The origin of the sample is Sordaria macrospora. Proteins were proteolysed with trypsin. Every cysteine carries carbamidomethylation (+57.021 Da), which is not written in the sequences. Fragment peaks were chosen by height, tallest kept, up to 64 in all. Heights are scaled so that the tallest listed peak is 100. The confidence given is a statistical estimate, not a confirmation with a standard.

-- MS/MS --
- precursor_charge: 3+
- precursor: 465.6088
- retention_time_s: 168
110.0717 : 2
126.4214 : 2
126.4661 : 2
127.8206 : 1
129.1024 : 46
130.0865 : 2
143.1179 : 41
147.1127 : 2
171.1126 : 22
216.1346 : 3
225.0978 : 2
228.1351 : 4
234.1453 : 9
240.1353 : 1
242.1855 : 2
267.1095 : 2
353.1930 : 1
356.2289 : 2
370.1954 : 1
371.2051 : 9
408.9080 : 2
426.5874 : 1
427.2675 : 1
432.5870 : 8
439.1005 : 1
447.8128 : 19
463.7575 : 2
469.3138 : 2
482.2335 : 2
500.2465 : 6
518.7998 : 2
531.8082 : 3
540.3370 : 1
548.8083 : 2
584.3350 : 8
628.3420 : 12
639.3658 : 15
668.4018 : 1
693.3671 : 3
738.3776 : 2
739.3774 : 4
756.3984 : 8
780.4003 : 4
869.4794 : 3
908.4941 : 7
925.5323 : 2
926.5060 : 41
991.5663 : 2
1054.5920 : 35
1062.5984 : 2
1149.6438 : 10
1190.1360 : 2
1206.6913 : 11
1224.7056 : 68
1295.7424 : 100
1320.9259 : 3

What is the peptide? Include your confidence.
VAGLKGIQKEHSK [99%]

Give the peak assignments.
y1 +K (147.11), y2 +S (234.15), y3 +H (371.21), y4 +E (500.25), y5 +K (628.34), y6 +Q (756.40), y7 +I (869.48), y8 +G (926.51), y8^2+ (463.76), y9 +K (1054.59), y11 +GL (1224.71), y11^3+ (408.91), y12 +A (1295.74), y12^3+ (432.59), b2 +VA (171.11), b3 +G (228.14), b5 +LK (469.31), y1-H2O (129.10), y1-NH3 (130.09), y2-H2O (216.13), y3-H2O (353.19), y4-H2O (482.23), y6-NH3 (739.38), y8-H2O (908.49), y9-H2O^2+ (518.80), y11-H2O (1206.69), y12-H2O^2+ (639.37), a2 (143.12), internal-HS (225.10), internal-LK (242.19), internal-EH (267.11), internal-GLKG (356.23), internal-KGIQ (427.27), H immonium (110.07)